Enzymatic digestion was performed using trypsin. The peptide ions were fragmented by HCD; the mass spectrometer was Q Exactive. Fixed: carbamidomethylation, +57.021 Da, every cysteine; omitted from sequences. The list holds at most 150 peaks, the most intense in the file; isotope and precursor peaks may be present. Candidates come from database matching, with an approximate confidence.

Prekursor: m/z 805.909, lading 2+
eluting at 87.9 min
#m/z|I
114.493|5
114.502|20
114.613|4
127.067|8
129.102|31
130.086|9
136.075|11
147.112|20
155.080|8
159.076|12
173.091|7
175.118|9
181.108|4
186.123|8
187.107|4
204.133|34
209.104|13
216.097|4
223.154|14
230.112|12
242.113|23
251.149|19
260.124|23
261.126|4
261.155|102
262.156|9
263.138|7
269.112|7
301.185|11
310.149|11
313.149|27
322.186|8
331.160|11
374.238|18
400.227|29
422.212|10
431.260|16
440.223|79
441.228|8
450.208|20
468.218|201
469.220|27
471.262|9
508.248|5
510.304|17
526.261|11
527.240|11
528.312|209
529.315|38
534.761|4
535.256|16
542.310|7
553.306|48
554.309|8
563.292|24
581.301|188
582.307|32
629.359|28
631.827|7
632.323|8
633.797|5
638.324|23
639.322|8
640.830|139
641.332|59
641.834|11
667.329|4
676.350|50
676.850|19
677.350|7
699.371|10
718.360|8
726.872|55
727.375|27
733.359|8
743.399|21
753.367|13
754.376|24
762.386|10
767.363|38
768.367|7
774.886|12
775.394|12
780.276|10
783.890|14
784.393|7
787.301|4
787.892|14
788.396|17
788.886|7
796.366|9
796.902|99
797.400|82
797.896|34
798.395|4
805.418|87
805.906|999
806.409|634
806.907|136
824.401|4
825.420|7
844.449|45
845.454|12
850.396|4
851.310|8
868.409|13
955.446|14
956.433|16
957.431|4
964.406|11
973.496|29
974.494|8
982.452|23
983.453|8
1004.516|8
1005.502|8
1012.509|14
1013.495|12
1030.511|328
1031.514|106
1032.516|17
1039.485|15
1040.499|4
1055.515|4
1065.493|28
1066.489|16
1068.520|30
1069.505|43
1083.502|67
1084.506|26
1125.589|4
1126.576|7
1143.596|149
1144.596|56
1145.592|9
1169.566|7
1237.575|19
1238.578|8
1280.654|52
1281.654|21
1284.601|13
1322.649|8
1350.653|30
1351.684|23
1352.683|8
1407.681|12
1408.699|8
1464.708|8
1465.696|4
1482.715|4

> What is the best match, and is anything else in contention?
SATAHIGETNTPGLGGK (almost certain)

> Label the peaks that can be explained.
129.102 y1-H2O; 130.086 y1-NH3; 147.112 y1; 155.080 internal PG; 159.076 b2; 173.091 internal AT; 181.108 internal AH-CO; 186.123 y2-H2O; 187.107 y2-NH3; 204.133 y2; 209.104 internal AH; 216.097 internal TN; 223.154 internal HI-CO; 242.113 b3-H2O; 251.149 internal HI; 260.124 b3; 261.126 b3 M+1; 261.155 y3; 262.156 y3 M+1; 310.149 internal TAH; 313.149 b4-H2O; 322.186 internal AHI; 331.160 b4; 374.238 y4; 431.260 y5; 440.223 a5; 441.228 a5 M+1; 450.208 b5-H2O; 468.218 b5; 469.220 b5 M+1; 528.312 y6; 529.315 y6 M+1; 553.306 a6; 554.309 a6 M+1; 563.292 b6-H2O; 581.301 b6; 582.307 b6 M+1; 629.359 y7; 631.827 y13-H2O²⁺; 632.323 y13-NH3²⁺; 638.324 b7; 639.322 b7 M+1; 640.830 y13²⁺; 641.332 y13²⁺ M+1; 641.834 y13²⁺ M+2; 676.350 y14²⁺; 676.850 y14²⁺ M+1; 677.350 y14²⁺ M+2; 718.360 y15-NH3²⁺; 726.872 y15²⁺; 727.375 y15²⁺ M+1; 743.399 y8; 762.386 y16²⁺; 767.363 b8; 768.367 b8 M+1; 796.902 parent-H2O²⁺; 797.400 parent-H2O²⁺ M+1; 797.896 parent-H2O²⁺ M+2; 798.395 parent-H2O²⁺ M+3; 805.906 parent²⁺; 806.409 parent²⁺ M+1; 806.907 parent²⁺ M+2; 844.449 y9; 845.454 y9 M+1; 850.396 b9-H2O; 868.409 b9; 973.496 y10; 974.494 y10 M+1; 982.452 b10; 983.453 b10 M+1; 1012.509 y11-H2O; 1013.495 y11-NH3; 1030.511 y11; 1031.514 y11 M+1; 1032.516 y11 M+2; 1065.493 b11-H2O; 1066.489 b11-H2O M+1; 1083.502 b11; 1084.506 b11 M+1; 1125.589 y12-H2O; 1126.576 y12-NH3; 1143.596 y12; 1144.596 y12 M+1; 1145.592 y12 M+2; 1237.575 b13; 1238.578 b13 M+1; 1280.654 y13; 1281.654 y13 M+1; 1350.653 b14; 1351.684 y14; 1352.683 y14 M+1; 1407.681 b15; 1464.708 b16

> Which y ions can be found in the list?
y1, y2, y3, y4, y5, y6, y7, y8, y9, y10, y11, y12, y13, y14, y15 and y16.

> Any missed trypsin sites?
No site was missed.